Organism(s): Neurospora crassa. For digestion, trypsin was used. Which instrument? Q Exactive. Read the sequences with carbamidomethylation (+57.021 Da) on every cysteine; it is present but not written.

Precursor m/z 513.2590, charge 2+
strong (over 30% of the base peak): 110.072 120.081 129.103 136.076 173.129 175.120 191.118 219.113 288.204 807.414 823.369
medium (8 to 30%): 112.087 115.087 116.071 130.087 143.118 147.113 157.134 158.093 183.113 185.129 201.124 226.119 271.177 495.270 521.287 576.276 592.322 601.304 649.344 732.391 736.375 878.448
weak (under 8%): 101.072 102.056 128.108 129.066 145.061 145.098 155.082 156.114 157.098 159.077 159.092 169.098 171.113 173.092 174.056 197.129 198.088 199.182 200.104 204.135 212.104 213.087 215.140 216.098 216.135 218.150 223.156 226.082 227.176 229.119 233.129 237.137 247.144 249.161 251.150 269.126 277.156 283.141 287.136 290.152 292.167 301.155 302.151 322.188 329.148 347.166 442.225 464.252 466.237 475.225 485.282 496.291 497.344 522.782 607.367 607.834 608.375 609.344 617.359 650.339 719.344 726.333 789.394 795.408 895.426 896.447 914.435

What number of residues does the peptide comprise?
The peptide has 10 residues.

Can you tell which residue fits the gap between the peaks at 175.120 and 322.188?
gap=147.068; residue=phenylalanine (F); residue mass=147.068

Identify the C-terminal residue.
Arginine (R).

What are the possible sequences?
FAASGAAQFR
Estimated probability: 0.99

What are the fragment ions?
  175.12 y1
  322.19 y2
  521.29 y4
  592.32 y5
  649.34 y6
  736.38 y7
  807.41 y8
  878.45 y9
  219.11 b2
  290.15 b3
  576.28 b7
  158.09 y1-NH3
  719.34 y7-NH3
  789.39 y8-H2O
  191.12 a2
  198.09 internal-ASG-H2O
  200.10 internal-GAA
  216.10 internal-ASG
  287.14 internal-AASG
  101.07 Imm-Q
  112.09 Imm-R-NH3
  120.08 Imm-F

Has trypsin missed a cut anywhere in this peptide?
Zero missed sites.

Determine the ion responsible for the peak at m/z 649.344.
The ion at m/z 649.344 is y6, corresponding to the last 6 residues (GAAQFR), charge 1+.